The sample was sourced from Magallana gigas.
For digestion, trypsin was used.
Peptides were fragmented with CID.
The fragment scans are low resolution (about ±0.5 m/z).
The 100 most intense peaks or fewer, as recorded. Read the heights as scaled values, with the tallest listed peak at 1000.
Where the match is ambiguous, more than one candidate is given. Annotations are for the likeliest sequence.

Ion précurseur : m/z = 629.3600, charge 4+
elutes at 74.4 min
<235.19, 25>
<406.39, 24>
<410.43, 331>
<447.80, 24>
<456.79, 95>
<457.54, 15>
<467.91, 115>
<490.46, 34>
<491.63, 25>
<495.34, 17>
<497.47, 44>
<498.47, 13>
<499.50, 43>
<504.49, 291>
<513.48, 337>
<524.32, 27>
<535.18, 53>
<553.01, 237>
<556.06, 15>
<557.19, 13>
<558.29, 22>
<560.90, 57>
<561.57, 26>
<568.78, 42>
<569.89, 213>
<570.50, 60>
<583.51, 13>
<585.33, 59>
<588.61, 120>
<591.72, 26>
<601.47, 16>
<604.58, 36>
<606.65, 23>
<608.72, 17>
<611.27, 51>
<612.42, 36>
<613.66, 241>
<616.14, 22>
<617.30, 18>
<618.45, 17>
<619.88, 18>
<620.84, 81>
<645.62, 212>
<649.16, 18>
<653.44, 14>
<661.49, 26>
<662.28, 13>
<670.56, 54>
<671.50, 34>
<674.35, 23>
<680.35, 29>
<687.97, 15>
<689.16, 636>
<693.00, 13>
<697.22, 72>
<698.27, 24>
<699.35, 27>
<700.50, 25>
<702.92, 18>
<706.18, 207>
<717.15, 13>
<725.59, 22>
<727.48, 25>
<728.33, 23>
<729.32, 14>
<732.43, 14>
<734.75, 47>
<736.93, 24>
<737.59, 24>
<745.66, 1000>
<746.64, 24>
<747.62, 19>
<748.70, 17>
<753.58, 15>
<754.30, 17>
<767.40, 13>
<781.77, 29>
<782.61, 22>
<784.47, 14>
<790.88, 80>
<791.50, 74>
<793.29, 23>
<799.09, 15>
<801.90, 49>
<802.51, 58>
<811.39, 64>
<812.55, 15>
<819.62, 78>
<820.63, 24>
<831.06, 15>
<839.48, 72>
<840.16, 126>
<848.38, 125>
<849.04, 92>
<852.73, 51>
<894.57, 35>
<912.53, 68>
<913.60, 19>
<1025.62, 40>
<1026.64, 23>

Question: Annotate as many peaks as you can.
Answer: 585.33 is y5; 410.43 is y7(2+); 467.91 is y8(2+); 553.01 is y10(2+); 588.61 is y11(2+); 645.62 is y12(2+); 689.16 is y13(2+); 745.66 is y14(2+); 801.90 is y15(2+); 811.39 is b7; 912.53 is b8; 456.79 is b8(2+); 1025.62 is b9; 513.48 is b9(2+); 569.89 is b10(2+); 613.66 is b11(2+); 706.18 is b13(2+); 848.38 is b16(2+); 894.57 is b8-H2O; 504.49 is b9-H2O(2+); 812.55 is b7+i; 913.60 is b8+i; 1026.64 is b9+i

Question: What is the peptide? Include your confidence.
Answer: SLRLPMLTIISNAGLDPHPIVEK
Assignment confidence: 99%

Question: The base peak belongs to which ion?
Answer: That peak, m/z 745.66, is y14(2+): the last 14 residues (ISNAGLDPHPIVEK), charge 2+.

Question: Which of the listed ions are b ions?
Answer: b7, b8, b9, b10, b11, b13 and b16.

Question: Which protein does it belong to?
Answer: Heat shock protein 60 (A0A8W8MC43), residues 468 to 490; it is shared, with other genes numbering 4.

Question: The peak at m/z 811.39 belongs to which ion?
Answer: You are looking at b7 at m/z 811.39, which corresponds to the first 7 residues (SLRLPML), charge 1+.